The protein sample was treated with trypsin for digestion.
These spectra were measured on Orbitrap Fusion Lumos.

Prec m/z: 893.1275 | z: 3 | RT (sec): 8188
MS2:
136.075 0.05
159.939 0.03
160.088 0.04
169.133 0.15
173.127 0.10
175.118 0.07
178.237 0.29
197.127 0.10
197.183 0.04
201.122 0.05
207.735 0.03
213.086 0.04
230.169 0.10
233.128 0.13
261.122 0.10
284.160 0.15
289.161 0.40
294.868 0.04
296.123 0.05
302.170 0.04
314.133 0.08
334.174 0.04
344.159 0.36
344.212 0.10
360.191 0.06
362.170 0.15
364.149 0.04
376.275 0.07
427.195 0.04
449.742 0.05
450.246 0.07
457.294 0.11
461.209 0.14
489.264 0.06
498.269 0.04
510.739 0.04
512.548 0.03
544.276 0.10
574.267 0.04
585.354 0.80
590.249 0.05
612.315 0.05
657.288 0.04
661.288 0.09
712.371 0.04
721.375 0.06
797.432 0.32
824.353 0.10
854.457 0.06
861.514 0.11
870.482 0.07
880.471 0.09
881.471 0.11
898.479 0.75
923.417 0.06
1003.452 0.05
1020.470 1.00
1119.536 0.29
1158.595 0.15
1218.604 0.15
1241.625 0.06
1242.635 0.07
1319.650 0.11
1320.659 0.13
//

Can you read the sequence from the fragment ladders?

The neutral mass of the precursor (m/z 893.1275, 3+) is 2676.361 Da.

From the C-terminus, the y series, with water plus one proton (19.018) as its origin:
y1 175.118: +156.100 = R
y(n) 289.161: +114.043 = a mass that would fit N, or G + G
y(n) 461.209: +172.048 = maybe D + G; order not shown
y(n) 590.249: +129.040 = E
y(n) 661.288: +71.039 = A
y(n) 824.353: +163.065 = Y
y(n) 923.417: +99.064 = V
y(n) 1020.470: +97.053 = P
y(n) 1119.536: +99.066 = V
y(n) 1218.604: +99.068 = V
y(n) 1319.650: +101.046 = T
From the final y ion to the whole peptide (MH+): 1357.72 = an unread stretch

From a start of one proton (1.007), the b ions read from the N-terminal end:
b1 344.212: +343.205 = N with the terminal +229.16
b2 457.294: +113.082 = L/I
b3 585.354: +128.060 = Q
b5 797.432: +212.078 = maybe D + P; order not shown
b6 898.479: +101.047 = T
b8 1158.595: +260.116 = maybe L/I + M(+15.99), or P + Y; order not shown

b 1158.595 plus y 1319.650 differs from the neutral mass plus two protons by 200.13 = maybe L/I + S, or T + V; order not shown

These steps get as far as (tmt)-NLQ[212.078 Da]T[260.116 Da][200.13 Da]TVVPVYAE[172.048 Da][114.043 Da]R, leaving the gaps open. L stands for leucine or isoleucine, which have the same mass.

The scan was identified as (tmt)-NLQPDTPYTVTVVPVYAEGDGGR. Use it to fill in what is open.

Gap 212.078 -> PD (212.080)
Gap 260.116 -> PY (260.116)
Gap 200.13 -> TV (200.116)
Gap 172.048 -> GD (172.048)
Gap 114.043 -> GG (114.043)
Whole peptide: calculated 2676.360 Da, measured 2676.361.

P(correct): 0.99
Identified fragments: Y immonium = 136.075, VP-CO internal = 169.133, TV-CO internal = 173.127, y1 = 175.118, VP internal = 197.127, TV internal = 201.122, PD internal = 213.086, whole tag = 230.169, PY-CO internal = 233.128, PY internal = 261.122, TVT-H2O internal = 284.160, y3 = 289.161, PDT-H2O internal = 296.123, TVT internal = 302.170, PDT internal = 314.133, VYA internal = 334.174, TPY-H2O internal = 344.159, b1 = 344.212, PVY internal = 360.191, TPY internal = 362.170, YAE internal = 364.149, b2 = 457.294, y5 = 461.209, y10^2 = 510.739, b3 = 585.354, y6 = 590.249, y7 = 661.288, b5 = 797.432, y8 = 824.353, a6 = 870.482, b6-H2O = 880.471, b6 = 898.479, y9 = 923.417, y10-NH3 = 1003.452, y10 = 1020.470, y11 = 1119.536, b8 = 1158.595, y12 = 1218.604, b9-H2O = 1241.625, b9-H2O 13C = 1242.635, y13 = 1319.650, y13 13C = 1320.659